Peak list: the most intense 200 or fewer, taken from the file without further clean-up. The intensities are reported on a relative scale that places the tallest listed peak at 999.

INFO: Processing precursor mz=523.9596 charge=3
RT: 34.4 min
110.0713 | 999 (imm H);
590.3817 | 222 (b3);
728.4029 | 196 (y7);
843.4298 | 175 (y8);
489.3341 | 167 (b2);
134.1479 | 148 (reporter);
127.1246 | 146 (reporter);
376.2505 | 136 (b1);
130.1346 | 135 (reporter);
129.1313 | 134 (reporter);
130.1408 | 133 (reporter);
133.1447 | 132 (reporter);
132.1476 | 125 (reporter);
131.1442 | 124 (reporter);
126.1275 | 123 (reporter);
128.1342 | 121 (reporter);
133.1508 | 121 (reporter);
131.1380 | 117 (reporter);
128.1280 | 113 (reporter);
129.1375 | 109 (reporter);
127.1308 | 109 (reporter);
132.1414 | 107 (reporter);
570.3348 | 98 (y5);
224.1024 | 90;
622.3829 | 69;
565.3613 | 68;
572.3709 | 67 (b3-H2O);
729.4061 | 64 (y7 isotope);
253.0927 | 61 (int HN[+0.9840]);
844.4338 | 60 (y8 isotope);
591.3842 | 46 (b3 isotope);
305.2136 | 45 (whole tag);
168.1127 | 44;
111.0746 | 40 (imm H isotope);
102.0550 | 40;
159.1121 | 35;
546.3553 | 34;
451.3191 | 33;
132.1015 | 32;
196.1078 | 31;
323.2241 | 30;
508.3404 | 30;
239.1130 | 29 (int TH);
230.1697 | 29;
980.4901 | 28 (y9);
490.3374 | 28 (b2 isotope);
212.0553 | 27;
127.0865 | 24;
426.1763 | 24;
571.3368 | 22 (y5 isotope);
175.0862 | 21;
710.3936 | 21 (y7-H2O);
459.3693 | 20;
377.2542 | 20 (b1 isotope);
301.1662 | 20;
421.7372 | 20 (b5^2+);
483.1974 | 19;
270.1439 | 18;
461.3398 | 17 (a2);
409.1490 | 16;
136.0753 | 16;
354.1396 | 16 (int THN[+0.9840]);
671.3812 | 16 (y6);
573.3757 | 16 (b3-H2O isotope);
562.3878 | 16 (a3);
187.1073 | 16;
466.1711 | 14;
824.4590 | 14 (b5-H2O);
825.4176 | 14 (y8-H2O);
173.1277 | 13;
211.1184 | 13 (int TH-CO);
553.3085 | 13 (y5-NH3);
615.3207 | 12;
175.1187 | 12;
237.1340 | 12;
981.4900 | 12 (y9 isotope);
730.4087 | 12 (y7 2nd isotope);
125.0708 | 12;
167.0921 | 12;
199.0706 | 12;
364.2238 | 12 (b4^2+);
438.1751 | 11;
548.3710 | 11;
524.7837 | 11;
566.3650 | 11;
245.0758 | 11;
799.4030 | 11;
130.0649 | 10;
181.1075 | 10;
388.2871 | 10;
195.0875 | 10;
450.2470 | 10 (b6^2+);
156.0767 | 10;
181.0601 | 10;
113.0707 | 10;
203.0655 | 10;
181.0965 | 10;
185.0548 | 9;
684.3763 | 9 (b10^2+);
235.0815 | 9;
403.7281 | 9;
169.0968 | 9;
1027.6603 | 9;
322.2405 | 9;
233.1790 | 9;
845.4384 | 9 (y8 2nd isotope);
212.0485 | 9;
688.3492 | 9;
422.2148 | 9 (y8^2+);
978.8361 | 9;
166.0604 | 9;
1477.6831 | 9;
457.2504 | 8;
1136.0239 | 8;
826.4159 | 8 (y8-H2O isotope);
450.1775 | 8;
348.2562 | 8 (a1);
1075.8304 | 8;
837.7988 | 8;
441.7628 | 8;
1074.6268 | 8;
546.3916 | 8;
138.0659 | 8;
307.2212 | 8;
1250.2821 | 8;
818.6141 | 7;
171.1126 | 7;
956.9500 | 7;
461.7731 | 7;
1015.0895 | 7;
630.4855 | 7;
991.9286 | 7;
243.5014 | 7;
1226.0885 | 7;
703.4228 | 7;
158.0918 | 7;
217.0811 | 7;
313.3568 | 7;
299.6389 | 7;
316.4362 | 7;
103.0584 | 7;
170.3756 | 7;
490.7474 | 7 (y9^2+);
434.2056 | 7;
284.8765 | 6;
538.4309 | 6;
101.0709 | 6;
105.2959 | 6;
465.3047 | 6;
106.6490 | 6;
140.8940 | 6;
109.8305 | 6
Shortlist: {"[+304.2071]-ALTHN[+0.9840]GTPRNAI": 0.99}
Formula: C61[13C]7H113N19[15N]2O21
Calculated monoisotopic mass: 1568.8595 Da
Mass error: -1.6 ppm
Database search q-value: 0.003
Protein match: Ras-related GTP-binding protein C (RRAGC, Q9HB90)
Location: 388-399
Organism: Homo sapiens
Observed mass: 1568.857 Da
Order not fixed by the main ion series: P8-N10, A11-I12

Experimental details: Derived from Homo sapiens. Experimental condition: run type: fraction series; extract: whole proteome (no phospho-enrichment); tmt channels: vehicle (DMSO) or ALK inhibitor (AL1), monoculture or coculture with fibroblasts, 4 replicates each; fraction: 11. Proteins were proteolysed with trypsin. Mass spectrometer: Q Exactive. Fragmentation method: HCD.